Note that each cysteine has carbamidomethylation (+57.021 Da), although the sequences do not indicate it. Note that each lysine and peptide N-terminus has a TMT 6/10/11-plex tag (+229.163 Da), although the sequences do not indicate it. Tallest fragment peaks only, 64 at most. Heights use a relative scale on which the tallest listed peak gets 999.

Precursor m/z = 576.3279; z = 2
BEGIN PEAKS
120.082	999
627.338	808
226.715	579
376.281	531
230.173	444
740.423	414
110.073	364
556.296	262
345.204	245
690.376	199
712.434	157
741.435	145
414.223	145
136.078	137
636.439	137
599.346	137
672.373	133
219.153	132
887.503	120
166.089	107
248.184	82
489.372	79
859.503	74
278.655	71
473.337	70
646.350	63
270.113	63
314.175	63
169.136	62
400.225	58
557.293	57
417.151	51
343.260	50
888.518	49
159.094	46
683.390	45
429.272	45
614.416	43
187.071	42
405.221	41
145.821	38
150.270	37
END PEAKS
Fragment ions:
166.089 → y(1)
345.204 → b(1)
556.296 → b(3)
627.338 → b(4)
740.423 → b(5)
887.503 → b(6)
599.346 → a(4)
712.434 → a(5)
859.503 → a(6)
120.082 → imm(F)
230.173 → cleaved tag
557.293 → b(3) isotope
741.435 → b(5) isotope
888.518 → b(6) isotope
Proposed sequence: DPNAIFVF (almost certain, 99%)
Calculated mass: 1150.6226 Da; Precursor error: +16.2 ppm; Matched intensity: 54%; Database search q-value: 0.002; Residues the ladder does not order: P2-N3

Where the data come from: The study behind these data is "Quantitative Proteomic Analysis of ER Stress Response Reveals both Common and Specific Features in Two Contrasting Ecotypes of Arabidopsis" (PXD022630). Biological source: Arabidopsis thaliana. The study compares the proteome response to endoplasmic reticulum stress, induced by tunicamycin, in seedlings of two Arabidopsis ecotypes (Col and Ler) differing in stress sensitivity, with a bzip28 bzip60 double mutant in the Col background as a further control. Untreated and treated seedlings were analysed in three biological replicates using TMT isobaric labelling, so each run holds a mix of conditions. The sample: material: whole seedlings. The digestion used trypsin. These are HCD spectra acquired on Q Exactive.